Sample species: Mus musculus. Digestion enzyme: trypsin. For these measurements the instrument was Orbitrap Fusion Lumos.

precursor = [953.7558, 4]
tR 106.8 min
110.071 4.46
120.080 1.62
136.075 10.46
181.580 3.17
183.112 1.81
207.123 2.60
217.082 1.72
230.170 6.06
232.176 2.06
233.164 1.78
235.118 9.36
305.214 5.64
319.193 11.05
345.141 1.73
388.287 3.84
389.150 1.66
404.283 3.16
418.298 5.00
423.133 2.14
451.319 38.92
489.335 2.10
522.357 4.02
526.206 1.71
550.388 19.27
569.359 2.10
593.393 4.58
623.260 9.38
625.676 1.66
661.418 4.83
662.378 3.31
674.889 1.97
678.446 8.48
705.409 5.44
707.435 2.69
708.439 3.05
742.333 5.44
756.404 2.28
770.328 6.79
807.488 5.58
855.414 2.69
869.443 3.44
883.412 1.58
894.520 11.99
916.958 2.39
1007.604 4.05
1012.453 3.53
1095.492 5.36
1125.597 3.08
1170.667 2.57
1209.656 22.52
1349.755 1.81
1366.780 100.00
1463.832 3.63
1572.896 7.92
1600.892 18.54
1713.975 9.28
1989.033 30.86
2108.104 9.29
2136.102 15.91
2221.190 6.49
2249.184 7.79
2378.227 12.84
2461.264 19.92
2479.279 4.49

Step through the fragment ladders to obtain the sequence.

The precursor appears at m/z 953.7558 with charge 4+; its neutral mass is 3810.994 Da.

The y-ion series, read from the C-terminus, with a start of 19.018 (water plus a proton):
y1 451.319: +432.301 = K(+304.21)
y2 550.388: +99.069 = V
y3 678.446: +128.058 = Q
y4 807.488: +129.042 = E
y5 894.520: +87.032 = S
y6 1007.604: +113.084 = L/I
y7 1170.667: +163.063 = Y
Spacing between the final y ion and MH+: 2641.33 = an unresolved gap

Take a proton (1.007) as the start and read the b series from the N-terminus:
b1 418.298: +417.291 = L/I with the terminal +304.21
b2 489.335: +71.037 = A
b4 705.409: +216.074 = possibly D + T, or E + S
b? 1366.780: +661.371 = an unresolved gap
b? 1463.832: +97.052 = P
b? 1600.892: +137.060 = H
b? 1713.975: +113.083 = L/I
b? 1989.033: +275.058 = possibly C(+57.02) + D
b? 2136.102: +147.069 = F
b? 2249.184: +113.082 = L/I
b? 2378.227: +129.043 = E
b? 2479.279: +101.052 = T

Across the two ladders, b 2479.279 to the complement of y 1170.667: 163.06 = Y

Together the steps give (+304.21)-LA<216.074><661.371>PHL<275.058>FLETYYLSEQVK(+304.21), with each open stretch written as its mass. L = Leu or Ile.

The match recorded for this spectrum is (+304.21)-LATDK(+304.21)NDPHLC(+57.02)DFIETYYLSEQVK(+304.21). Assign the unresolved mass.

216.074 Da is TD, whose residues add up to 216.075.
661.371 Da is K(+304.21)ND, whose residues add up to 661.372.
275.058 Da is C(+57.02)D, whose residues add up to 275.058.
Total: 3810.996 Da calculated, 3810.994 Da from the precursor.

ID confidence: 0.99
Peak assignments:
- 110.071: immonium H
- 120.080: immonium F
- 136.075: immonium Y
- 207.123: internal-PH-CO
- 217.082: internal-TD
- 235.118: internal-PH
- 305.214: cleaved tag
- 345.141: internal-SEQ
- 389.150: internal-LC(+57.02)D
- 418.298: b1
- 423.133: internal-C(+57.02)DF
- 451.319: y1
- 489.335: b2
- 526.206: internal-HLC(+57.02)D
- 550.388: y2
- 569.359: b5^2
- 623.260: internal-PHLC(+57.02)D
- 661.418: y3-NH3
- 662.378: internal-DK(+304.21)N
- 674.889: b7-H2O^2
- 678.446: y3
- 705.409: b4
- 770.328: internal-PHLC(+57.02)DF
- 807.488: y4
- 894.520: y5
- 1007.604: y6
- 1170.667: y7
- 1349.755: b7-NH3
- 1366.780: b7
- 1463.832: b8
- 1572.896: a9
- 1600.892: b9
- 1713.975: b10
- 1989.033: b12
- 2108.104: a13
- 2136.102: b13
- 2221.190: a14
- 2249.184: b14
- 2378.227: b15
- 2461.264: b16-H2O
- 2479.279: b16